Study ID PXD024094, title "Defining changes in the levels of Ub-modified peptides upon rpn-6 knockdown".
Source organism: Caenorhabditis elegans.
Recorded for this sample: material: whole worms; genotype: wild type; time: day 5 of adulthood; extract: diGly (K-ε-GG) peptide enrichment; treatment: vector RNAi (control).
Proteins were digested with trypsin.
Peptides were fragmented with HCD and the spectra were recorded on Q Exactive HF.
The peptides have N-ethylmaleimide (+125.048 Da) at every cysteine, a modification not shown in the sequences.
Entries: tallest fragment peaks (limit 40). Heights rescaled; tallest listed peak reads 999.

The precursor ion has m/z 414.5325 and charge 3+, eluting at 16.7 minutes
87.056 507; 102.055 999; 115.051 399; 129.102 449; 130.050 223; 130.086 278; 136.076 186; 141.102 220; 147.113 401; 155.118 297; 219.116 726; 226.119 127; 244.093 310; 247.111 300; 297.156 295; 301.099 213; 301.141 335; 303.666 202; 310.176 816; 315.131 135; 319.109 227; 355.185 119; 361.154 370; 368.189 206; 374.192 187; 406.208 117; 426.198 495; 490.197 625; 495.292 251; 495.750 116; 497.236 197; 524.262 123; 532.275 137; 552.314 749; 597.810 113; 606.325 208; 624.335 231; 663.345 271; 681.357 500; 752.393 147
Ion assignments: 147.113 y1 +K, 310.176 y2 +Y, 552.314 y3 +K(gg), 681.357 y4 +E, 752.393 y5 +A, 247.111 b2 +M(ox)V, 361.154 b3 +N, 490.197 b4 +E, 129.102 y1-H2O, 130.086 y1-NH3, 663.345 y4-H2O, 368.189 y5-NH3 2+, 297.156 b3-CH4SO, 426.198 b4-CH4SO, 497.236 b5-CH4SO, 219.116 a2, 244.093 NE internal, 315.131 NEA internal, 406.208 K(gg)Y internal, 87.056 immonium N, 102.055 immonium E, 136.076 immonium Y
Sequences that fit:
  M(ox)VNEAEK(gg)YK (0.99)
Calculated monoisotopic mass: 1240.5758 Da | Mass error: -0.1 ppm | Explained intensity: 71% | Protein: Heat shock protein hsp-1 (hsp-1, P09446)